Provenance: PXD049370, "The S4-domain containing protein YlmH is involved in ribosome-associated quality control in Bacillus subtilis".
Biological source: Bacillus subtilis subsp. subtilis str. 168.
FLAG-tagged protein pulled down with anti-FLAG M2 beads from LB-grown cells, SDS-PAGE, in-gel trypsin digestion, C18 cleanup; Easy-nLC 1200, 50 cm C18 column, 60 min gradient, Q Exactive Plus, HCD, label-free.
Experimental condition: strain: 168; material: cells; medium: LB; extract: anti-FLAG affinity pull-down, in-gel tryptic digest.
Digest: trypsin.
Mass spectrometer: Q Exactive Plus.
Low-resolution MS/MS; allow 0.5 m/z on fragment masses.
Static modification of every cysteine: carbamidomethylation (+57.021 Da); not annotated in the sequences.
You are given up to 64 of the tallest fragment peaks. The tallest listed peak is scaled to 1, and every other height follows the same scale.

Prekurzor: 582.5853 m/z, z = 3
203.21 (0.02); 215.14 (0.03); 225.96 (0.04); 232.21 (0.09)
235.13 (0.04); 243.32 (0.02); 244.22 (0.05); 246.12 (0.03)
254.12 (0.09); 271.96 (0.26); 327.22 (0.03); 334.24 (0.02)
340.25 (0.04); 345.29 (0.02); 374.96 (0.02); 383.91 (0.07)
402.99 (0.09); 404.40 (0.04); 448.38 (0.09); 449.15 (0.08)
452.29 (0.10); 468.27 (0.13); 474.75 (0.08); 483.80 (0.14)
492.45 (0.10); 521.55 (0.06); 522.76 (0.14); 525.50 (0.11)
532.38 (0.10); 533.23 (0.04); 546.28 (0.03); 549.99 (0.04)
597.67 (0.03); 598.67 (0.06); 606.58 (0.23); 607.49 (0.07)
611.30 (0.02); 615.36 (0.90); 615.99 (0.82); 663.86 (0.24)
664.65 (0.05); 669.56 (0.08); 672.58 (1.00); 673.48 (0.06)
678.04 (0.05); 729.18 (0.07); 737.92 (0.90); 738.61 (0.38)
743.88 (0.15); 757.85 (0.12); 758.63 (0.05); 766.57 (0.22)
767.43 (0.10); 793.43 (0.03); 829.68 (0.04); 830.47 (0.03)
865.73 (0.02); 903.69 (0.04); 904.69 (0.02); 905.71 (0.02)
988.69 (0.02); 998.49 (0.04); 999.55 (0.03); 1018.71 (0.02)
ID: (+27.99)-GSVMNPNDHPHGGGEGR
Estimated confidence: 85%
Not ruled out: none
Modifications: formylation on the N-terminus
Formula: C69H104N26O26S
Calculated monoisotopic mass: 1744.7336 Da
Error: +0.3 ppm
Explained intensity: 56%
Bonds covered: 8 of 16
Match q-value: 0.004
Protein: Large ribosomal subunit protein uL2 (rplB, P42919)
Position in protein: 222-238
Taxon: Bacillus subtilis
Peaks accounted for:
m/z 215.14: y2-NH3
m/z 232.21: y2
m/z 244.22: a3
m/z 254.12: b3-H2O
m/z 271.96: b3
m/z 383.91: y8++
m/z 402.99: b4
m/z 452.29: y9++
m/z 492.45: y14+++
m/z 525.50: y15+++
m/z 532.38: y6
m/z 533.23: y6 isotope
m/z 606.58: y12-H2O++ or y12-NH3++
m/z 615.36: y12++
m/z 672.58: y13++
m/z 737.92: y14++
m/z 757.85: b15++
m/z 766.57: y8
m/z 767.43: y8 isotope